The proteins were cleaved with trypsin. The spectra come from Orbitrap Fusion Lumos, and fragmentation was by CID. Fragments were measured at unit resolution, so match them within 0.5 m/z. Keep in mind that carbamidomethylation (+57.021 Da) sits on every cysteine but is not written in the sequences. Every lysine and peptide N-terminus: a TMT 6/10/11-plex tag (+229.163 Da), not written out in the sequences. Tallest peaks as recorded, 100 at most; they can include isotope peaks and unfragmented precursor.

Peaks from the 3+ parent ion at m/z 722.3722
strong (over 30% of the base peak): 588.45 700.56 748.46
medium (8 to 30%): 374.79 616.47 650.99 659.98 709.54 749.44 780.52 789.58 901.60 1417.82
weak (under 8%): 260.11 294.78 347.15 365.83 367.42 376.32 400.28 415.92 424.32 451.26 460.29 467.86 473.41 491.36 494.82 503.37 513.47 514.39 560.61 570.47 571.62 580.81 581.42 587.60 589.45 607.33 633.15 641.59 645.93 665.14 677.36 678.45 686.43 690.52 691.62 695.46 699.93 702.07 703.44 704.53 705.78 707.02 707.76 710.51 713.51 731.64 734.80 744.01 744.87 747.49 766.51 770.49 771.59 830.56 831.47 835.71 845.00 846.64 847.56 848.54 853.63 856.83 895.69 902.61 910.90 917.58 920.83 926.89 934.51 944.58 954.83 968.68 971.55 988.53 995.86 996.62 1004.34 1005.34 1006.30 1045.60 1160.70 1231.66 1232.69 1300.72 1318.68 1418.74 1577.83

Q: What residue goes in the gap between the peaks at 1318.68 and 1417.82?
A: Peak-to-peak difference 99.14; matches valine (V), residue mass 99.07.

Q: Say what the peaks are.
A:
y1 +K	376.32
y2 +D	491.36
y3 +P	588.45
y3^2	294.78
y4 +C	748.46
y4^2	374.79
y5 +V	847.56
y6 +S	934.51
b3 +GLI	513.47
b4 +Q	641.59
b5 +E	770.49
b6 +M	901.60
b9 +SGD	1160.70
b10 +A	1231.66
b10^2	616.47
b11 +S	1318.68
b11^2	659.98
b12 +V	1417.82
b12^2	709.54
b13 +C	1577.83
b13^2	789.58
y2-18	473.41
b11-18	1300.72
b11-18^2	650.99
b12-18^2	700.56
b13-18^2	780.52
b3 M+1	514.39
y4 M+1	749.44
b5 M+1	771.59
y5 M+1	848.54
b6 M+1	902.61
b10 M+1	1232.69
b12 M+1	1418.74

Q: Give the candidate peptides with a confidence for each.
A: GLIQEMSGDASVCPDK
Reliability: secure, 99%
Could also be: nothing close